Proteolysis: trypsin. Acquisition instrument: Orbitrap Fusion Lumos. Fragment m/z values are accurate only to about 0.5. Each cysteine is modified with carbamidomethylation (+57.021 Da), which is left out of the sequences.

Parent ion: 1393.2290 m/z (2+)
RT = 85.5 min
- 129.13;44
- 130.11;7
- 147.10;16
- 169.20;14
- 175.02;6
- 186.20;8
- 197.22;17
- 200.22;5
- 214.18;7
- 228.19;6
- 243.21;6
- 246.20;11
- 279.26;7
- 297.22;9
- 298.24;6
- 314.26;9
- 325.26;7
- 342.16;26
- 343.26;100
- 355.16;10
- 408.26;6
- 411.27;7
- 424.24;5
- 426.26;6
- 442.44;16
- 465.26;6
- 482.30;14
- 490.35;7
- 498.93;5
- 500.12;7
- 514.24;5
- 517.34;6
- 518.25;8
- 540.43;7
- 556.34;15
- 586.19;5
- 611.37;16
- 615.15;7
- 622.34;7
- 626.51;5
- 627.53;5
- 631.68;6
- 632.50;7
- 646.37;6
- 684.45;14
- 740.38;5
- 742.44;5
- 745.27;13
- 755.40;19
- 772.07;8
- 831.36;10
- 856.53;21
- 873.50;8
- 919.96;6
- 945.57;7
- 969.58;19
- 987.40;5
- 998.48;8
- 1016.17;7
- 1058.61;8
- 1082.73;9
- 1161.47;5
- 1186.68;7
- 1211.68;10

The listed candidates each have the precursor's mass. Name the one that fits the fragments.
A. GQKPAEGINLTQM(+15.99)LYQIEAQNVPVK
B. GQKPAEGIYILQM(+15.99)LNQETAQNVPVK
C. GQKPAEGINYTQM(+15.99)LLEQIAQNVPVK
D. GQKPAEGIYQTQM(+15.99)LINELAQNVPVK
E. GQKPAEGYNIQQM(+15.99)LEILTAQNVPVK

Option E.

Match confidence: 99%
Annotated peaks: 147.10 (y1), 246.20 (y2), 343.26 (y3), 442.44 (y4), 556.34 (y5), 684.45 (y6), 755.40 (y7), 856.53 (y8), 969.58 (y9), 1082.73 (y10), 1211.68 (y11), 186.20 (b2), 314.26 (b3), 411.27 (b4), 482.30 (b5), 611.37 (b6), 831.36 (b8), 945.57 (b9), 1058.61 (b10), 1186.68 (b11), 129.13 (y1-H2O), 228.19 (y2-H2O), 325.26 (y3-H2O), 424.24 (y4-H2O), 169.20 (b2-NH3), 297.22 (b3-NH3), 465.26 (b5-NH3)